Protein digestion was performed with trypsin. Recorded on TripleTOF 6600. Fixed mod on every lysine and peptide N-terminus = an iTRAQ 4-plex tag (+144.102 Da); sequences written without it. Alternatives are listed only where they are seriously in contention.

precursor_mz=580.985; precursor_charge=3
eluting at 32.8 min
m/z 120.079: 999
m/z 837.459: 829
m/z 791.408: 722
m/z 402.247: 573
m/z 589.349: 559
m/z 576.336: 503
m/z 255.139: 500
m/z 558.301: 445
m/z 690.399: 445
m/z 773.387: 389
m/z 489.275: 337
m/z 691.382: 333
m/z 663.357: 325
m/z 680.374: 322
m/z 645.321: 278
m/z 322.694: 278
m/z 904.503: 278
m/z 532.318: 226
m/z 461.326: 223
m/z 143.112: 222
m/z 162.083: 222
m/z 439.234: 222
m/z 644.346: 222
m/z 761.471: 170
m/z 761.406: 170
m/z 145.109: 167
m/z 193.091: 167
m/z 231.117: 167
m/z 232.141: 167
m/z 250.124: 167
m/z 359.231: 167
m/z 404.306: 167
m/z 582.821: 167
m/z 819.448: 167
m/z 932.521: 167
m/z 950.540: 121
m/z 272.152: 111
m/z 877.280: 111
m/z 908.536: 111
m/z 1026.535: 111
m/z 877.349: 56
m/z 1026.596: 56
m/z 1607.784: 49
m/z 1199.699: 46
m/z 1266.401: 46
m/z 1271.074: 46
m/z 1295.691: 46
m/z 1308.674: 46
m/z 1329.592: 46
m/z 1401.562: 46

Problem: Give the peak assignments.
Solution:
y4: 532.318
y5: 589.349
y6: 690.399
y7: 837.459
y8: 950.540
b1: 232.141
b3: 402.247
b4: 489.275
b6: 663.357
b7: 791.408
b8: 904.503
y2-NH3: 255.139
y7-H2O: 819.448
y8-H2O: 932.521
b5-H2O: 558.301
b6-H2O: 645.321
b7-H2O: 773.387
imm F: 120.079
cleaved tag: 145.109

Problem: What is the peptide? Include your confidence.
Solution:
  SLGSSSQIFTGIFPR (prob. 99%)

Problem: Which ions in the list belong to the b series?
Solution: b1, b3, b4, b6, b7 and b8.